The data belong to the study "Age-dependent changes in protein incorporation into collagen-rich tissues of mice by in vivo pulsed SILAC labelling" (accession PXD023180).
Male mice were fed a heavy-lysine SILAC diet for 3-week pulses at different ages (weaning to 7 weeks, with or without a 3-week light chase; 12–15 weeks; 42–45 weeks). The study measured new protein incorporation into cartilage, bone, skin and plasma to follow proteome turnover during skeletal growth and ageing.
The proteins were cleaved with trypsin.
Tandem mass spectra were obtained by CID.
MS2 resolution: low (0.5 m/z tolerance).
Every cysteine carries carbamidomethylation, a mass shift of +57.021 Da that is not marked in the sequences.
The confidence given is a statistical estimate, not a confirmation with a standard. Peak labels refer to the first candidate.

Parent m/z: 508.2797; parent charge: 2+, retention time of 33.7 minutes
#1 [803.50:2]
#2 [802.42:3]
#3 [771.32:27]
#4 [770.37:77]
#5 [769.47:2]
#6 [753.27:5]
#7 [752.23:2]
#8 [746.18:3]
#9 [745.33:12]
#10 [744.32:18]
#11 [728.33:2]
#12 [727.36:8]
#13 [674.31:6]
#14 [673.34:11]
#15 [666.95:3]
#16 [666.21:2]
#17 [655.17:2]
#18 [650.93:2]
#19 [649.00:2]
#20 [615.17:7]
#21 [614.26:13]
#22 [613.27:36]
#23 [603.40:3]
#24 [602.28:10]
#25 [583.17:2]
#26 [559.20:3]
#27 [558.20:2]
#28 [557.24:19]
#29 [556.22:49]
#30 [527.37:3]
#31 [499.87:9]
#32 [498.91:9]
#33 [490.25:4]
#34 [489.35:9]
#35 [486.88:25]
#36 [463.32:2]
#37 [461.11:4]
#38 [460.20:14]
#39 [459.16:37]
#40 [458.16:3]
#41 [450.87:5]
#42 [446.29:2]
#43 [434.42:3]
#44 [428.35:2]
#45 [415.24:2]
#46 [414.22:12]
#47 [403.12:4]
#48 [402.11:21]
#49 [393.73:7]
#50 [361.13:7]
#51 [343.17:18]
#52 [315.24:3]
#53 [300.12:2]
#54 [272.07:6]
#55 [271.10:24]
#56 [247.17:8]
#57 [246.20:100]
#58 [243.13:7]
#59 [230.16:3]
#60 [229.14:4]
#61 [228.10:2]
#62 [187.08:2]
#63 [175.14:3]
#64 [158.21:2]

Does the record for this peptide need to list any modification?
Yes, the peptide carries carbamylation on the N-terminus.

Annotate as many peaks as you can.
175.14 -> y1; 246.20 -> y2; 361.13 -> y3; 489.35 -> y4; 602.28 -> y5; 673.34 -> y6; 393.73 -> y7++; 343.17 -> b3; 414.22 -> b4; 527.37 -> b5; 770.37 -> b7; 228.10 -> y2-H2O; 229.14 -> y2-NH3; 769.47 -> y7-NH3; 315.24 -> a3; 415.24 -> b4 13C; 603.40 -> y5 13C; 674.31 -> y6 13C; 771.32 -> b7 13C

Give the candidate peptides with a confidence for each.
1) [Carbamyl]-GELALKDAR 90%